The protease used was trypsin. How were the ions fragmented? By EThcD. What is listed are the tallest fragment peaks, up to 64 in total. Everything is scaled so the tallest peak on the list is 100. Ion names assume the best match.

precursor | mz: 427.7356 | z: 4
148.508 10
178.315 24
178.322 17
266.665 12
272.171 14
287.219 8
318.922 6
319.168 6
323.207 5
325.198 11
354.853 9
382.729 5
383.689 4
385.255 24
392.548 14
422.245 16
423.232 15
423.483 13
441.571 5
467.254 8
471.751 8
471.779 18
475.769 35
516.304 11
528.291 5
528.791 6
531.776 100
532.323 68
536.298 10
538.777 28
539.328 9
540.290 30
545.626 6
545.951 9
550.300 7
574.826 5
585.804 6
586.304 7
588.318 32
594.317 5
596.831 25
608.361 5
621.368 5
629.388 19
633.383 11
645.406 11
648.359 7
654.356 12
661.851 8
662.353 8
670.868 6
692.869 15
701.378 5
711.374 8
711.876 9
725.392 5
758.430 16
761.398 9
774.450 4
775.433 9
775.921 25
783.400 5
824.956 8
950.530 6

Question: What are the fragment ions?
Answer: y7++ (422.245); y8++ (471.779); y9++ (536.298); z5 (633.383); z9++ (528.291); z10++ (585.804); z12++ (692.869); z13++ (761.398); z14+++ (545.626); b6++ (319.168); b7++ (383.689); c3 (325.198); c5 (539.328); c6 (654.356); c7 (783.400); c10++ (538.777); c13++ (725.392); c14++ (775.921); prec-H2O++++ (423.232); prec-H2O++++ iso1 (423.483); z9++ iso1 (528.791); z10++ iso1 (586.304)

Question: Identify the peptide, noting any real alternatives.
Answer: GLHLTDEVGHFILTR
Reliability: almost certain, 99%

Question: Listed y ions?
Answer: y7, y8 and y9.

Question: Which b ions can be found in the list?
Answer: b6 and b7.

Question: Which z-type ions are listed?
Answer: z5, z9, z10, z12, z13 and z14.